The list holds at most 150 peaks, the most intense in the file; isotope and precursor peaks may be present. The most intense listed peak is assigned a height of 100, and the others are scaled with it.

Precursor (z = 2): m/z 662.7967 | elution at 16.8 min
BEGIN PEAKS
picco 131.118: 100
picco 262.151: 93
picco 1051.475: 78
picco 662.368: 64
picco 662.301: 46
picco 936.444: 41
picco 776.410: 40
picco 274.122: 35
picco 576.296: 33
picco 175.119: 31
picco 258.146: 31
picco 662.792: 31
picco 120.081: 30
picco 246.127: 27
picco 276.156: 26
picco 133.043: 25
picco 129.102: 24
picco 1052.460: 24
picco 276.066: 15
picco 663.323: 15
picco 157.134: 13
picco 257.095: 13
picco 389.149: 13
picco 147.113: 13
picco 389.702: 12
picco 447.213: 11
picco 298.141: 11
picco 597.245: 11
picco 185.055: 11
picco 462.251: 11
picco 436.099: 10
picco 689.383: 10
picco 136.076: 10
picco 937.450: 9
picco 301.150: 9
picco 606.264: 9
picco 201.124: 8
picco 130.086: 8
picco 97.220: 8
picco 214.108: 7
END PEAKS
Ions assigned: 129.102 is y1-H2O, 130.086 is y1-NH3, 133.043 is imm. C(cam), 147.113 is y1, 201.124 is int(SI), 246.127 is a2, 258.146 is y2-H2O, 274.122 is b2, 276.066 is int(C[+57.0215]D), 276.156 is y2, 301.150 is int(NSV), 389.149 is b3, 462.251 is y4, 576.296 is y5, 597.245 is y10-H2O^2, 606.264 is y10^2, 662.792 is parent^2, 689.383 is y6, 776.410 is y7, 936.444 is y8, 937.450 is y8+i, 1051.475 is y9
Likeliest peptide: LC[+57.0215]DC[+57.0215]SINSVEK
Confidence in the match: 99%
Competing matches: none in contention
Mods: carbamidomethylation on C2 and carbamidomethylation on C4
Elemental formula: C52H89N15O21S2
Calculated mass: 1323.5799 Da
Precursor error: -0.8 ppm
Explained intensity: 50%
Bonds covered: 9 of 10
Protein match: Lipoprotein (MXAN_1050, Q1DDG2)
Precursor neutral mass: 1323.579 Da
Order not fixed by the main ion series: S8-V9

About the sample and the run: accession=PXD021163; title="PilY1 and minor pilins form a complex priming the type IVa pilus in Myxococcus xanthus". The sample is from Myxococcus xanthus DK 1622. Sample conditions: strain: DK1622 derivative. The enzyme used for digestion was trypsin. Run on Q Exactive.